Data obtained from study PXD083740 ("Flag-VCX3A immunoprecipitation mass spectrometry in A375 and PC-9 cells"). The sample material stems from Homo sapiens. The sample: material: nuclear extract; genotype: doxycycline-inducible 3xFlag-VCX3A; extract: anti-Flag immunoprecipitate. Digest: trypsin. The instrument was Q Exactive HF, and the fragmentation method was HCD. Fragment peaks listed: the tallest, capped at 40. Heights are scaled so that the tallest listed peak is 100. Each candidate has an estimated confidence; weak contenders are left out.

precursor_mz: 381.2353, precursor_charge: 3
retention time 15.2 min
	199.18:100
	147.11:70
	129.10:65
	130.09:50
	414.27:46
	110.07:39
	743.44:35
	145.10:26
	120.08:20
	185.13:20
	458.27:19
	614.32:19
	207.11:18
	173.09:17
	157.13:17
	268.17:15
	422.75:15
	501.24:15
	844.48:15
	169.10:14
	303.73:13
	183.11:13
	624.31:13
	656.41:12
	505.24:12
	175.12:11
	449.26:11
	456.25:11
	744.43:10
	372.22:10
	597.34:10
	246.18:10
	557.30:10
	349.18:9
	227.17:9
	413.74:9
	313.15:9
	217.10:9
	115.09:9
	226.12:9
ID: LIATSNKPAVK
How sure: 99%
Monoisotopic mass: 1140.6867 Da
Matched intensity: 69%
Bonds covered: 7 of 10
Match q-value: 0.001
From protein: BTB/POZ domain-containing adapter for CUL3-mediated RhoA degradation protein 3 (KCTD10, Q9H3F6)
Position in protein: 152-162
Protein's organism: Homo sapiens
Precursor neutral mass: 1140.684 Da
Ion assignments: y1-H2O 129.10, y1-NH3 130.09, AT-CO internal 145.10, y1 147.11, IA-CO internal 157.13, PA internal 169.10, AT internal 173.09, IA internal 185.13, a2 199.18, b2 227.17, y2 246.18, PAV internal 268.17, y7 2+ 372.22, y8-H2O 2+ 413.74, y4 414.27, y8 2+ 422.75, y9-H2O 2+ 449.26, y9 2+ 458.27, y6 656.41, y7 743.44, y8 844.48